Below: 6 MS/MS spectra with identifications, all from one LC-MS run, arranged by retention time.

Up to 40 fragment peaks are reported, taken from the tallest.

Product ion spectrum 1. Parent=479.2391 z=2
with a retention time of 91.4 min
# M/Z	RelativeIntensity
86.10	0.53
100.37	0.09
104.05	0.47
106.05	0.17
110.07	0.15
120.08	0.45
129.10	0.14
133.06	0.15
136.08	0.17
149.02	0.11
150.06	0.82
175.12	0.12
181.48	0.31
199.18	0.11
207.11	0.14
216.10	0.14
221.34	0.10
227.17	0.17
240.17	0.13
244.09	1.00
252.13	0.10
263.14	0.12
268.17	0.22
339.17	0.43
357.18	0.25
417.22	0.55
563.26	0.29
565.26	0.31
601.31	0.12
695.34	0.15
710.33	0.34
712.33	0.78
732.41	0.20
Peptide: DQIPSPGLM (very strong, 99%)
Calculated monoisotopic mass: 956.4637 Da
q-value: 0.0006
Neutral mass: 956.464 Da
Order taken from the database: D1-Q2, P4-S5, P6-G7
Assignments:
* 244.09 = b2
* 150.06 = y1
* 417.22 = y4
* 86.10 = imm L/I
* 104.05 = imm M
* 339.17 = b3-H2O
* 357.18 = b3
* 268.17 = int(PGL)
* 695.34 = b7
* 216.10 = a2
* 263.14 = y2

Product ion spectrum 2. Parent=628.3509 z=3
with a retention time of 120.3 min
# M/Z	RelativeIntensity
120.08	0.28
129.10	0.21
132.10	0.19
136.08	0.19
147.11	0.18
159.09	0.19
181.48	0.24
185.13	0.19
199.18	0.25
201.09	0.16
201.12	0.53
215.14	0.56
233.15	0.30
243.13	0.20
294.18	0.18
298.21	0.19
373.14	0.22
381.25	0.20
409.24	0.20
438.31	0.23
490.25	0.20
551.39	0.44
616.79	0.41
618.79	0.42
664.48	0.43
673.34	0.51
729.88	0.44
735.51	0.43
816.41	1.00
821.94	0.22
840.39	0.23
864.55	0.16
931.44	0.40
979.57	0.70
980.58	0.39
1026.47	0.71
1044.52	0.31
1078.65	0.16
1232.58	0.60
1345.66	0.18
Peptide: KPLVIIAEDVDGEALSTL (very strong, 99%)
Calculated monoisotopic mass: 1882.0299 Da
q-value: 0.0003
Neutral mass: 1882.031 Da
Order taken from the database: K1-V4, D11-S16
Assignments:
* 979.57 = b9
* 215.14 = y2-H2O
* 551.39 = b5
* 735.51 = b7
* 664.48 = b6
* 233.15 = y2
* 438.31 = b4
* 373.14 = int(DGEA)
* 132.10 = y1
* 298.21 = int(IIA)
* 864.55 = b8
* 1078.65 = b10

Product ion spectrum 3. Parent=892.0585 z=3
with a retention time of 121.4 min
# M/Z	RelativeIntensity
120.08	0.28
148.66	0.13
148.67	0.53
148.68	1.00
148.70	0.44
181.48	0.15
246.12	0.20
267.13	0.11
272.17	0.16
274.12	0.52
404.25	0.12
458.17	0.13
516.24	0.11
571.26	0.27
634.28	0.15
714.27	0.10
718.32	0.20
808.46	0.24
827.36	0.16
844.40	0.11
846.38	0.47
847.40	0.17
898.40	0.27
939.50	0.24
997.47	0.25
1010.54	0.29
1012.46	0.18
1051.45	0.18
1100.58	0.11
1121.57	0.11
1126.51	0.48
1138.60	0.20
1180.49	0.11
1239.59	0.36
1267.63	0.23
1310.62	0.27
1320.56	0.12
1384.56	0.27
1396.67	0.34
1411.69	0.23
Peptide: C[Carbamidomethyl]PEALFQPSFLGM[Oxidation]ESC[Carbamidomethyl]GIHETTF (strong, 90%)
Calculated monoisotopic mass: 2673.1549 Da
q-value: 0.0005
Neutral mass: 2673.154 Da
Order taken from the database: C1-A4, P8-L11, G12-M13, S15-I18, H19-T21, T22-F23
Assignments:
* 846.38 = b7
* 120.08 = imm F
* 1384.56 = y12
* 571.26 = b5
* 718.32 = b6
* 1051.45 = y9
* 1012.46 = b9-H2O
* 634.28 = y5
* 458.17 = b4
* 1320.56 = y12-CH4SO
* 1180.49 = y10
* 267.13 = y2

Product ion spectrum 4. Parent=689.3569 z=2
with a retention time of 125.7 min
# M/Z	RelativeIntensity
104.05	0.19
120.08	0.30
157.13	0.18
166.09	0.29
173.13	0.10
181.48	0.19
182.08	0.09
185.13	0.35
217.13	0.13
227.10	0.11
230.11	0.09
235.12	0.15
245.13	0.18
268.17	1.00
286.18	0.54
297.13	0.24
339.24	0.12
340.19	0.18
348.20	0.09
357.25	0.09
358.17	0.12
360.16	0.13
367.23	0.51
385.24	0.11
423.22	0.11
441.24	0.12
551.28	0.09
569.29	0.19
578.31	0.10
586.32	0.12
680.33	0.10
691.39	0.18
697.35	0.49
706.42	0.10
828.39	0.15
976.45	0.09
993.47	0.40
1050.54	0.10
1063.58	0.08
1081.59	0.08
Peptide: ALTVPELTQQMF (strong, 85%); or anything else (very weak, 15%)
Calculated monoisotopic mass: 1376.7010 Da
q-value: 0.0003
Neutral mass: 1376.699 Da
Order taken from the database: A1-L2, P5-Q10
Assignments:
* 268.17 = b3-H2O
* 286.18 = b3
* 367.23 = b4-H2O
* 697.35 = int(PELTQQ)
* 993.47 = y8
* 185.13 = b2
* 120.08 = imm F
* 166.09 = y1
* 297.13 = y2
* 104.05 = imm M
* 569.29 = int(PELTQ)
* 157.13 = a2
* 340.19 = int(PEL)
* 358.17 = int(TQQ)
* 441.24 = int(PELT)
* 227.10 = int(PE)
* 385.24 = b4
* 706.42 = b7-H2O
* 230.11 = int(TQ)
* 357.25 = a4
* 976.45 = y8-NH3
* 1063.58 = b10-H2O
* 1081.59 = b10

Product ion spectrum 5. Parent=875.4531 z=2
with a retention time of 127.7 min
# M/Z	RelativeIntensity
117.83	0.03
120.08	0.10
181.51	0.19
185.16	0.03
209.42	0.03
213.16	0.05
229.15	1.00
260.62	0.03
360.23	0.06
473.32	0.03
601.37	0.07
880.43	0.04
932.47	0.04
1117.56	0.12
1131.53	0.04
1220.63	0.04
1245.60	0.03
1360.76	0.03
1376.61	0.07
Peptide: VIFLQGGGC[Carbamidomethyl]GQFSAVPL (strong, 90%)
Calculated monoisotopic mass: 1748.8920 Da
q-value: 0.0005
Neutral mass: 1748.892 Da
Order taken from the database: V1-I2, G6-C9, G10-Q11, F12-V15, P16-L17
Assignments:
* 229.15 = y2
* 1117.56 = b11
* 120.08 = imm F
* 601.37 = b5
* 360.23 = b3
* 213.16 = b2
* 932.47 = b9
* 1131.53 = y12-H2O
* 185.16 = a2
* 473.32 = b4

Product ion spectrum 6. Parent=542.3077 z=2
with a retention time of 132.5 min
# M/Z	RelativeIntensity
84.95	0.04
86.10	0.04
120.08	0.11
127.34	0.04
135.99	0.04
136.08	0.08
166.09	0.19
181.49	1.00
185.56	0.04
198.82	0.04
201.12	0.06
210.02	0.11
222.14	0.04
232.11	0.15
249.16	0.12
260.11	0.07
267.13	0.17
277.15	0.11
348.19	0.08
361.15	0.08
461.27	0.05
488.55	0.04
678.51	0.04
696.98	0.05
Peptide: YLAILGSVTF (very strong, 99%)
Calculated monoisotopic mass: 1082.6012 Da
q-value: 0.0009
Neutral mass: 1082.601 Da
Order taken from the database: Y1-L2, L5-V8
Assignments:
* 166.09 = y1
* 267.13 = y2
* 249.16 = a2
* 277.15 = b2
* 120.08 = imm F
* 136.08 = imm Y
* 348.19 = b3
* 461.27 = b4
* 86.10 = imm L/I

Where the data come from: Organism(s): Homo sapiens. HEK293T cells transfected with FLAG-LARS; RIPA lysis, anti-FLAG resin pull-down, SDS-PAGE, in-gel trypsin digestion of LARS band, graphite desalting; label-free LC-MS/MS on Orbitrap Eclipse. Conditions of this sample: strain: HEK293T; material: cells; genotype: overexpression of FLAG-tagged LARS; extract: anti-FLAG affinity purification, in-gel digest of LARS band. Enzyme: trypsin. Acquisition instrument: Orbitrap Eclipse.